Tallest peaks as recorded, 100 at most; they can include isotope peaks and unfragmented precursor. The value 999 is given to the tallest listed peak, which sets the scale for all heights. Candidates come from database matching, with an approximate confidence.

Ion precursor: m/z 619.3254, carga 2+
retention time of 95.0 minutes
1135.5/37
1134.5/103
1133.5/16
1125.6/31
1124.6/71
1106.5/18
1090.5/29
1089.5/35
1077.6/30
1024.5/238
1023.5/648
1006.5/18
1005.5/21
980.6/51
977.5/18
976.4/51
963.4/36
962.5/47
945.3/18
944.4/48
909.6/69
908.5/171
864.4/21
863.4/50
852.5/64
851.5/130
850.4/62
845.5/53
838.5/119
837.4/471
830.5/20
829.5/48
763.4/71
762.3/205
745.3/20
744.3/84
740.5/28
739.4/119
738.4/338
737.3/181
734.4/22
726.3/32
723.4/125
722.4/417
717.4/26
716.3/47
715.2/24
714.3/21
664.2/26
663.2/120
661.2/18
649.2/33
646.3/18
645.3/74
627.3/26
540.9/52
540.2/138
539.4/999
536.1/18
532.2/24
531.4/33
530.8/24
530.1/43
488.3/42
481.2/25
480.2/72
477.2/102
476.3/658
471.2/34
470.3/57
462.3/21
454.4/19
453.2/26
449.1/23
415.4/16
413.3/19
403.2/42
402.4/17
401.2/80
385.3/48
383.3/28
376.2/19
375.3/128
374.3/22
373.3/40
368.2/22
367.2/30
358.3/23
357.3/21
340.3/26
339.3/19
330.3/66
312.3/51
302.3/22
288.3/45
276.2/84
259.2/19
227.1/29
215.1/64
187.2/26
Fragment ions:
ion	m/z
y2	276.2
y3	375.3
y4	476.3
y6	722.4
y7	837.4
y8	908.5
y9	1023.5
y10	1124.6
b2	215.1
b3	330.3
b4	401.2
b6	663.2
b7	762.3
b8	863.4
b9	962.5
y3-H2O	357.3
y9-H2O	1005.5
y10-H2O	1106.5
b3-H2O	312.3
b4-H2O	383.3
b6-H2O	645.3
b7-H2O	744.3
b8-H2O	845.5
a2	187.2
a3	302.3
a4	373.3
a7	734.4
y3 isotope	376.2
b4 isotope	402.4
y4 isotope	477.2
b6-H2O isotope	646.3
b6 isotope	664.2
y6 isotope	723.4
b7 isotope	763.4
y7 isotope	838.5
b8 isotope	864.4
y8 isotope	909.6
b9 isotope	963.4
y9 isotope	1024.5
y10 isotope	1125.6
Best hit: LTDADFVTVTR 0.99
Mods: none
Formula: C54H88N14O19
Monoisotopic mass: 1236.6350 Da
Precursor mass error: +1.0 ppm
Matched intensity: 56%
Bond coverage: 9 of 10
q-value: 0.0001
Source protein: Type 2 DNA topoisomerase 6 subunit B (top6B, Q6MJB6)
Residues: 209-219

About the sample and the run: Sample details: organism: Bdellovibrio bacteriovorus; material: cells; extract: sucrose gradient top fraction (soluble cytosolic proteins); method: LTQ Orbitrap Velos, CID, 120 min stepped gradient. The digest was prepared with trypsin. Precursors were fragmented using CID. The fragment scans are low resolution (about ±0.5 m/z).